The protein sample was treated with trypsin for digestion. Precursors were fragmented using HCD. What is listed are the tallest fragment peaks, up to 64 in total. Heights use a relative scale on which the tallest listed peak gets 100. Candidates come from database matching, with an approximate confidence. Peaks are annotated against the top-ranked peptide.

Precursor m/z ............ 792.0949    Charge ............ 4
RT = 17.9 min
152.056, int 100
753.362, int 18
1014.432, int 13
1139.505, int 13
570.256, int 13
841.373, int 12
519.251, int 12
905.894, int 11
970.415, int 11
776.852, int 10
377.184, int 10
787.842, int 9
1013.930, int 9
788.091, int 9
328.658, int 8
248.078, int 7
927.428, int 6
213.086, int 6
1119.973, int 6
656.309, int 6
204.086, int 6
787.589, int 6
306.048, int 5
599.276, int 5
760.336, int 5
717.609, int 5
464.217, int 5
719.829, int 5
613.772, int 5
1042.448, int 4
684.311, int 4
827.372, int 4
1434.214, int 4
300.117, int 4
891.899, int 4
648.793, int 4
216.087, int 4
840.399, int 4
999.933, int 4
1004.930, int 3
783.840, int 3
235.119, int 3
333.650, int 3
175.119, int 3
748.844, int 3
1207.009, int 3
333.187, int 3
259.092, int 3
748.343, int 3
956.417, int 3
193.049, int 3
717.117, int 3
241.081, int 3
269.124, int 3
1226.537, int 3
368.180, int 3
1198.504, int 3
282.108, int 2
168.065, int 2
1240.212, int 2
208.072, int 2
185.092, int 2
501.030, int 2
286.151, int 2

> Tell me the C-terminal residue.
R, that is, arginine.

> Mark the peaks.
[(175.119, "y(1)"), (185.092, "internal SP"), (213.086, "internal PD"), (235.119, "internal PH"), (241.081, "internal EE-H2O"), (259.092, "internal EE"), (269.124, "b(2)-NH3"), (282.108, "internal SPD-H2O"), (286.151, "b(2)"), (300.117, "internal SPD"), (333.187, "y(3)"), (464.217, "y(9)++"), (519.251, "y(5)"), (570.256, "y(11)++"), (599.276, "b(5)"), (613.772, "y(12)++"), (648.793, "b(11)++"), (684.311, "b(12)++"), (719.829, "b(13)++"), (748.343, "b(14)++"), (748.844, "b(14)++ iso1"), (776.852, "b(15)++"), (787.589, "precursor-H2O++++"), (787.842, "precursor-NH3++++"), (788.091, "precursor-NH3++++ iso1"), (840.399, "y(8)"), (841.373, "b(16)++"), (905.894, "b(17)++"), (927.428, "y(9)"), (970.415, "b(18)++"), (1004.930, "b(19)-H2O++"), (1013.930, "b(19)++"), (1014.432, "b(19)++ iso1"), (1042.448, "y(10)"), (1119.973, "b(21)++"), (1139.505, "y(11)"), (1207.009, "b(23)++"), (1226.537, "y(12)")]

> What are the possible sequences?
#1 ERSPEGPREEEAAGGEEESPDSSPHGEASR | high

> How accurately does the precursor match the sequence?
That is an error of -0.3 ppm, since the calculated m/z is 792.0951.